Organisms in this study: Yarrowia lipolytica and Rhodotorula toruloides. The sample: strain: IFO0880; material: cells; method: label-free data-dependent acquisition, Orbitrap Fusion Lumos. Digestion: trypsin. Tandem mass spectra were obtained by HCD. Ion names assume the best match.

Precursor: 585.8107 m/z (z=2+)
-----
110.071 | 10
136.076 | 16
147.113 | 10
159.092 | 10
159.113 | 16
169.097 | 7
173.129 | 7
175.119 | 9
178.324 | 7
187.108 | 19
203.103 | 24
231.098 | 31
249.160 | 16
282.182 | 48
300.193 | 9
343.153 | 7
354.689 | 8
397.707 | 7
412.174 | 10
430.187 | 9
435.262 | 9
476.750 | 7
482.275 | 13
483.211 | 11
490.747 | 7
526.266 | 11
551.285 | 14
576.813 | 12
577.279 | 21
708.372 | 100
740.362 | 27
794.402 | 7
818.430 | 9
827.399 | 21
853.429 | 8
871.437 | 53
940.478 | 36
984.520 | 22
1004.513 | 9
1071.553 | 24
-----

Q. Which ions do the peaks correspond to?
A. {"immonium H": 110.071, "immonium Y": 136.076, "a2+": 159.113, "b2-H2O+": 169.097, "b2+": 187.108, "b3-H2O+": 282.182, "b3+": 300.193, "y7++": 354.689, "y5+": 482.275, "precursor-H2O++": 576.813, "int PEHGGV": 577.279, "y7+": 708.372, "y8-H2O+": 853.429, "y8+": 871.437, "y9+": 984.520, "y10+": 1071.553}

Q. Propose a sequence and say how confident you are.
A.
  VSLYPEHGGVL, probability 99%

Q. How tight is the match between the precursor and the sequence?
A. Using the theoretical m/z of 585.8113, one obtains an error of -1.0 ppm.

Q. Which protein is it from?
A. MICOS complex subunit MIC60 (RHTO0S_03e08108g, A0A061AL73, Rhodotorula toruloides), residues 610 to 620; it is shared, with other genes numbering 2.